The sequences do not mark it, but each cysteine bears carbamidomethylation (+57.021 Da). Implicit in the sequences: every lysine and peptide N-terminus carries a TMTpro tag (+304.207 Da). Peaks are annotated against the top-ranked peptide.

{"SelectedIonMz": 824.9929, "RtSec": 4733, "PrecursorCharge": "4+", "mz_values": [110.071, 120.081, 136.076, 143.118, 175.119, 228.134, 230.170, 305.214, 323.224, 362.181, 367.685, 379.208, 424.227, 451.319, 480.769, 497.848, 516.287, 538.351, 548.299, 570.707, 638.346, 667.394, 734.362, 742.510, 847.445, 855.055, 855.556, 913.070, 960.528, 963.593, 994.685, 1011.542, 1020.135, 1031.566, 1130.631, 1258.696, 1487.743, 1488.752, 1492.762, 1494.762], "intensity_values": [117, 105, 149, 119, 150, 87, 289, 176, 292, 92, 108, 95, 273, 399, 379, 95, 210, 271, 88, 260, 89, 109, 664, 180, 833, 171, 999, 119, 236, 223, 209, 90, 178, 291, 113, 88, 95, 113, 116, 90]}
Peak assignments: no ion series assigned
Suggested sequence: no reliable match
Neutral mass: 3295.942 Da

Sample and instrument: The sample under study is from Homo sapiens. Peptides were produced with trypsin as the protease. Acquisition details: instrument Orbitrap Exploris 480, fragmentation HCD.